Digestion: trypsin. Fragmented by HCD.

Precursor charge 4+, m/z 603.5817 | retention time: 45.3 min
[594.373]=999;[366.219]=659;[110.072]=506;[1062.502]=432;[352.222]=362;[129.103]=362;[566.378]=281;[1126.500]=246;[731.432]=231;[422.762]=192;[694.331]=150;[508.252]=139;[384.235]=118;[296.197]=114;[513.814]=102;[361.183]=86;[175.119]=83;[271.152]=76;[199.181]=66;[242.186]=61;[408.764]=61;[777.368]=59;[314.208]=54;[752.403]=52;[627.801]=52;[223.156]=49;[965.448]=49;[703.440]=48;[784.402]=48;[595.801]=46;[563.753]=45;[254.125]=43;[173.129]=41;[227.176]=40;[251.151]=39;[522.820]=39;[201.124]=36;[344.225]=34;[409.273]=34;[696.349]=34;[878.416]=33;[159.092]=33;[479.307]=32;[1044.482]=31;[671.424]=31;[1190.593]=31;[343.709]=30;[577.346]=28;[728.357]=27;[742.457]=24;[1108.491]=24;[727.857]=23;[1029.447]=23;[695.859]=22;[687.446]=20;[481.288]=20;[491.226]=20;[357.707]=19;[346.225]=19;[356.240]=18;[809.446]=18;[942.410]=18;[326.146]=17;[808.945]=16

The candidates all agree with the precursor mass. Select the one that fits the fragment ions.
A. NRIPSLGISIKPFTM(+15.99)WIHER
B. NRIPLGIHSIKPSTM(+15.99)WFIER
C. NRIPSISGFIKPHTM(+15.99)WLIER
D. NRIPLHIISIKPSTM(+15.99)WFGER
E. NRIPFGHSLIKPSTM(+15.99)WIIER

(D)
Count the b and y ions that match: 4 for A, 5 for B, 4 for C, 20 for D and 4 for E.

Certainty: high
Interpreted peaks: [(175.119, "y1"), (361.183, "y3"), (508.252, "y4"), (694.331, "y5"), (942.410, "y7"), (1029.447, "y8"), (1126.500, "y9"), (563.753, "y9++"), (627.801, "y10++"), (727.857, "y12++"), (784.402, "y13++"), (271.152, "b2"), (384.235, "b3"), (481.288, "b4"), (594.373, "b5"), (731.432, "b6"), (366.219, "b6++"), (422.762, "b7++"), (479.307, "b8++"), (522.820, "b9++"), (491.226, "y4-NH3"), (777.368, "y6-CH4SO"), (878.416, "y7-CH4SO"), (965.448, "y8-CH4SO"), (1062.502, "y9-CH4SO"), (1108.491, "y9-H2O"), (1190.593, "y10-CH4SO"), (595.801, "y10-CH4SO++"), (695.859, "y12-CH4SO++"), (752.403, "y13-CH4SO++"), (254.125, "b2-NH3"), (577.346, "b5-NH3"), (357.707, "b6-NH3++"), (513.814, "b9-H2O++"), (356.240, "a3"), (566.378, "a5"), (703.440, "a6"), (173.129, "int IS-CO"), (199.181, "int II-CO"), (201.124, "int IS"), (223.156, "int LH-CO"), (227.176, "int II"), (242.186, "int IK"), (251.151, "int LH"), (296.197, "int IIS-H2O"), (314.208, "int IIS"), (110.072, "imm H"), (159.092, "imm W"), (728.357, "y12++ iso1")]